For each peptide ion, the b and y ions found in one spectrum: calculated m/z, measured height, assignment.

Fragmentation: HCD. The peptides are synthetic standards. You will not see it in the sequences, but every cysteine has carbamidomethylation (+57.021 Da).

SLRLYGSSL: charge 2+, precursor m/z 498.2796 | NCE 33
[
132.10; 100 "y1"
201.12; 33 "b2"
219.13; 91 "y2"
306.17; 3 "y3"
345.70; 2 "b6(2+)"
357.22; 31 "b3"
470.31; 19 "b4"
633.37; 46 "b5"
690.39; 71 "b6"
777.43; 95 "b7"
795.44; 21 "y7"
864.46; 84 "b8"
]

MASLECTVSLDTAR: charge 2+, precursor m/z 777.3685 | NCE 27
[
175.12; 5 "y1"
203.08; 18 "b2"
246.16; 5 "y2"
290.12; 25 "b3"
347.20; 14 "y3"
403.20; 7 "b4"
462.23; 20 "y4"
511.75; 4 "y9(2+)"
532.24; 13 "b5"
575.31; 16 "y5"
576.27; 4 "y10(2+)"
632.81; 6 "y11(2+)"
662.35; 82 "y6"
676.33; 6 "y12(2+)"
692.27; 4 "b6"
711.85; 3 "y13(2+)"
761.42; 37 "y7"
793.32; 4 "b7"
862.46; 50 "y8"
892.39; 2 "b8"
979.42; 1 "b9"
1022.49; 100 "y9"
1151.54; 71 "y10"
1264.62; 14 "y11"
1351.65; 18 "y12"
1422.69; 3 "y13"
]

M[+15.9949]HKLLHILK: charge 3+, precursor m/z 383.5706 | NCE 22
[
147.11; 50 "y1"
255.67; 53 "y4(2+)"
260.20; 25 "y2"
263.64; 6 "b4(2+)"
285.10; 26 "b2"
312.22; 12 "y5(2+)"
320.19; 18 "b5(2+)"
368.76; 18 "y6(2+)"
373.28; 50 "y3"
388.72; 100 "b6(2+)"
413.20; 12 "b3"
432.81; 63 "y7(2+)"
445.26; 95 "b7(2+)"
501.33; 57 "y8(2+)"
501.80; 59 "b8(2+)"
510.34; 47 "y4"
526.28; 17 "b4"
623.42; 13 "y5"
639.36; 14 "b5"
736.51; 10 "y6"
776.42; 6 "b6"
889.51; 2 "b7"
]

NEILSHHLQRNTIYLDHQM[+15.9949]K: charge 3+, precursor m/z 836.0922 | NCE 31
[
244.09; 100 "b2"
294.15; 34 "y2"
357.18; 66 "b3"
559.27; 51 "y4"
778.92; 11 "b13(2+)"
831.41; 17 "b7"
838.43; 16 "y13(2+)"
906.96; 36 "y14(2+)"
974.51; 64 "b16(2+)"
975.49; 60 "y15(2+)"
1019.01; 54 "y16(2+)"
1043.03; 13 "b17(2+)"
1075.55; 56 "y17(2+)"
1107.06; 12 "b18(2+)"
]

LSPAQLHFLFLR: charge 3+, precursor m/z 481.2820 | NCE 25
[
175.12; 1 "y1"
201.12; 17 "b2"
288.20; 1 "y2"
416.75; 2 "y6(2+)"
435.27; 4 "y3"
473.29; 1 "y7(2+)"
537.32; 6 "y8(2+)"
548.36; 4 "y4"
572.83; 11 "y9(2+)"
577.82; 1 "b10(2+)"
621.36; 100 "y10(2+)"
664.88; 20 "y11(2+)"
695.42; 7 "y5"
832.48; 7 "y6"
945.57; 3 "y7"
1073.63; 1 "y8"
]

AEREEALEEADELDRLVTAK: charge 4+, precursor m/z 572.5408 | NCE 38
[
147.11; 100 "y1"
201.09; 18 "b2"
218.15; 45 "y2"
268.16; 31 "y7(3+)"
319.20; 37 "y3"
344.23; 13 "y6(2+)"
418.27; 10 "y4"
458.28; 12 "y8(2+)"
486.23; 9 "b4"
522.81; 34 "y9(2+)"
580.32; 19 "y10(2+)"
615.27; 32 "b5"
615.84; 31 "y11(2+)"
680.36; 18 "y12(2+)"
686.31; 21 "b6"
687.45; 6 "y6"
744.88; 8 "y13(2+)"
799.39; 29 "b7"
802.48; 15 "y7"
878.90; 12 "b15(2+)"
915.56; 9 "y8"
928.44; 33 "b8"
1044.60; 7 "y9"
1159.63; 10 "y10"
1230.67; 6 "y11"
]

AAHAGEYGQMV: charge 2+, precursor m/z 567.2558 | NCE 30
[
118.09; 15 "y1"
249.13; 43 "y2"
280.14; 9 "b3"
350.66; 2 "b7(2+)"
351.18; 7 "b4"
379.17; 8 "b8(2+)"
408.20; 5 "b5"
443.20; 14 "b9(2+)"
508.72; 3 "b10(2+)"
537.24; 20 "b6"
700.30; 24 "b7"
757.33; 18 "b8"
885.38; 100 "b9"
1016.43; 14 "b10"
]

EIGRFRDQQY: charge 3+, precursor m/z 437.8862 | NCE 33
[
182.08; 98 "y1"
380.22; 43 "b6(2+)"
437.73; 100 "b7(2+)"
501.76; 82 "b8(2+)"
535.26; 44 "y8(2+)"
565.79; 16 "b9(2+)"
591.80; 9 "y9(2+)"
759.43; 5 "b6"
]